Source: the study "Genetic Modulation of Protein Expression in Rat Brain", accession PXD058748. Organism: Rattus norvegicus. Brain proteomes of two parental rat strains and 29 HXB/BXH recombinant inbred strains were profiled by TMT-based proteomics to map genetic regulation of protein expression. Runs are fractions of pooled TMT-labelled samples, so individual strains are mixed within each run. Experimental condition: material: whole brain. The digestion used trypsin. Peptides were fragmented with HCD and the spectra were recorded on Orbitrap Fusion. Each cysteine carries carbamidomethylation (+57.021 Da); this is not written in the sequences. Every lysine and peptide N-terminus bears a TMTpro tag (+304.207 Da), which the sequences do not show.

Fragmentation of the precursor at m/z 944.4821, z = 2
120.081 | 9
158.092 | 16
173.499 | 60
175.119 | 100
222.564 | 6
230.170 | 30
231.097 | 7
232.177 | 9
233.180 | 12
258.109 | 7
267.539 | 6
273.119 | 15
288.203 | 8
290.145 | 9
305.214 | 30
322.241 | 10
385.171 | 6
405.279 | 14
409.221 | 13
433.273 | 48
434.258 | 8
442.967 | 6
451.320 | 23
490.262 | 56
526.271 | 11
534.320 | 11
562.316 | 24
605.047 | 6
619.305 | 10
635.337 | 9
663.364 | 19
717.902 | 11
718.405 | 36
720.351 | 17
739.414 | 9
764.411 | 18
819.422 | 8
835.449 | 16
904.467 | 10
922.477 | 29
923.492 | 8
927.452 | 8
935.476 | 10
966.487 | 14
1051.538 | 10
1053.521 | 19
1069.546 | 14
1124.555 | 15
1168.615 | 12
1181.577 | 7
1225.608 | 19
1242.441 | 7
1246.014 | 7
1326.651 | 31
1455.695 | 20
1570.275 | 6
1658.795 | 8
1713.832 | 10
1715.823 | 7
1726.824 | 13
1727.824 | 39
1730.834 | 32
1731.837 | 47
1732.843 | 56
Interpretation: QETTASFVTESLDR
Reliability: high
Error: -2.6 ppm; Intensity explained: 54%; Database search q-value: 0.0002; Stretches of unproven order: S11-L12
Labelled peaks:
120.081,imm(F)
158.092,y1-NH3
175.119,y1
231.097,internal-ET
273.119,y2-NH3
290.145,y2
305.214,whole tag
405.279,a1
433.273,b1
490.262,y4
534.320,a2
562.316,b2
619.305,y5
663.364,b3
720.351,y6
764.411,b4
819.422,y7
835.449,b5
904.467,b6-H2O
922.477,b6
935.476,parent-H2O 2+
966.487,y8
1051.538,b7-H2O
1053.521,y9
1069.546,b7
1124.555,y10
1168.615,b8
1225.608,y11
1326.651,y12
1455.695,y13